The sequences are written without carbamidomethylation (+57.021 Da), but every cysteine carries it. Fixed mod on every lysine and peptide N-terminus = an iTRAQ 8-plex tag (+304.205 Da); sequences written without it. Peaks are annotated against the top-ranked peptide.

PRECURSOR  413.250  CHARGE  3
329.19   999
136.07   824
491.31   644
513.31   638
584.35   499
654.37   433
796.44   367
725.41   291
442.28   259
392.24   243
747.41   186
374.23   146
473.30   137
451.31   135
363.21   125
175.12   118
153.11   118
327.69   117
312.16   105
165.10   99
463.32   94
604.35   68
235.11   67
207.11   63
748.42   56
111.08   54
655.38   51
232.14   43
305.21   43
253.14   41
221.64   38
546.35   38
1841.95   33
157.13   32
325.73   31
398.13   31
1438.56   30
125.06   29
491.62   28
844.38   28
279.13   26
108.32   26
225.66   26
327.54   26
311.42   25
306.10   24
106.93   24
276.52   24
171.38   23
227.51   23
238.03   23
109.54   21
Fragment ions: 175.12 [y1 +R], 232.14 [y2 +G], 329.19 [y3 +P], 165.10 [y3^2], 442.28 [y4 +I], 221.64 [y4^2], 513.31 [y5 +A], 584.35 [y6 +A], 747.41 [y7 +Y], 392.24 [b1 +S], 491.31 [b2 +V], 654.37 [b3 +Y], 725.41 [b4 +A], 796.44 [b5 +A], 312.16 [y3-17], 473.30 [b2-18], 463.32 [a2], 207.11 [int. YA-28], 235.11 [int. YA], 136.07 [immonium Y], 305.21 [cleaved tag]
Leading candidate: SVYAAIPGR
Confidence: 90%
PTMs: only the fixed ones; Chemical formula: C49[13C]7H92N15[15N]O15; Bonds covered: 8 of 8; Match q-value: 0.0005; From protein: Amine oxidase (PTTT1_LOCUS12272, A0A8J9X259); Position in protein: 504-512; Measured neutral mass: 1236.728 Da

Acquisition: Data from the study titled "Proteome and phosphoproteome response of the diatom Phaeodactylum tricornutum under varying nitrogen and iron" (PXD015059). Sample origin: Phaeodactylum tricornutum. Recorded for this sample: material: cells. Enzyme: trypsin. Acquisition instrument: LTQ Orbitrap Velos.